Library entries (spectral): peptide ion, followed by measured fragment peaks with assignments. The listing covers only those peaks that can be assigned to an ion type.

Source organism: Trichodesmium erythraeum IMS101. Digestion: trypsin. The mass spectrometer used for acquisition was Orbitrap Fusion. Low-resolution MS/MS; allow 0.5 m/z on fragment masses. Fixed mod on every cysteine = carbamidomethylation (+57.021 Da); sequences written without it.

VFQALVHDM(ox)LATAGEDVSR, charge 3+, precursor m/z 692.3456
157.10	24	y1-H2O
175.05	29	y1
219.12	71	a2
344.16	31	y3-NH3
361.19	37	y3
428.14	28	b4-H2O
476.25	29	y4
541.18	30	b5-H2O
542.21	71	b5-NH3
543.17	25	b5-NH3 13C
662.24	61	y6
663.20	26	y6 13C
709.22	39	y13++
733.30	71	y7
734.27	33	y7 13C
817.29	28	y8-NH3
834.33	100	y8
835.30	45	y8 13C
905.32	56	y9
906.31	37	y9 13C
1280.61	47	y12
Reliability: near certain, 99%

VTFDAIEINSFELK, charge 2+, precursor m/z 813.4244
173.01	38	a2
260.12	26	y2
389.11	38	y3
463.20	27	b4
619.25	27	a6
737.22	100	y6
738.29	34	y6 13C
832.33	23	y7-H2O
850.36	53	y7
961.40	24	y8-H2O
979.39	90	y8
980.40	41	y8 13C
1074.48	28	y9-H2O
1092.46	67	y9
1093.52	53	y9 13C
1163.51	60	y10
1278.52	42	y11
Reliability: near certain, 99%

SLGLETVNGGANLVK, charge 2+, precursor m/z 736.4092
146.99	29	y1
173.09	80	a2
201.07	56	b2
228.09	34	y2-H2O
240.03	22	b3-H2O
258.08	95	b3
343.17	20	a4
359.15	48	y3
371.13	24	b4
456.16	19	y4-NH3
472.12	22	a5
527.22	26	y5-NH3
544.25	35	y5
658.24	44	y7
682.25	21	b7-H2O
700.28	22	b7
727.24	29	prec-H2O++
772.30	100	y8
773.23	22	y8 13C
786.36	25	a8
871.44	41	y9
972.38	71	y10
973.42	35	y10 13C
1101.45	58	y11
1102.51	38	y11 13C
Reliability: near certain, 99%

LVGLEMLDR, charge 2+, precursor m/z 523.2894
157.04	1	y1-H2O
175.10	14	y1
185.11	37	a2
213.11	9	b2
270.10	9	b3
290.12	2	y2
355.19	3	a4
386.11	2	y3-NH3
403.16	4	y3
517.18	2	y4-NH3
534.22	14	y4
535.20	4	y4 13C
645.19	3	y5-H2O
663.22	18	y5
664.22	5	y5 13C
776.27	6	y6
777.32	2	y6 13C
815.32	1	y7-H2O
816.33	4	y7-NH3
817.27	2	y7-NH3 13C
833.33	100	y7
834.29	37	y7 13C
932.39	9	y8
933.43	6	y8 13C
Reliability: near certain, 99%

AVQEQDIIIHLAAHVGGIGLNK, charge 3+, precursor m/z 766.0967
143.11	77	a2
171.08	32	b2
244.02	62	y2-NH3
261.07	22	y2
299.06	29	b3
357.07	84	y3-NH3
431.20	28	y4
483.23	21	y10++
583.21	57	y6-H2O
601.25	24	y6
643.78	27	y13++
658.30	74	y7
659.27	25	y7 13C
700.55	51	y14++
756.84	19	y15++
757.34	100	y8
758.38	22	y8 13C
813.39	21	y16++
894.43	34	y9
1036.48	88	y11
1037.45	33	y11 13C
1149.56	52	y12
1150.58	24	y12 13C
1286.61	53	y13
1287.59	33	y13 13C
1399.64	28	y14
1400.69	19	y14 13C
Reliability: near certain, 99%

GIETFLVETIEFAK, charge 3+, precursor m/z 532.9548
143.03	100	a2
147.07	43	y1
171.07	71	b2
201.10	24	y2-NH3 or b4++
365.17	83	y3
366.13	23	y3 13C
383.14	28	b4-H2O
401.09	20	b4
494.17	43	y4
496.02	33	b9++
520.24	28	a5
548.16	21	b5
607.23	33	y5
708.31	40	y6
837.36	85	y7
838.30	31	y7 13C
Reliability: near certain, 99%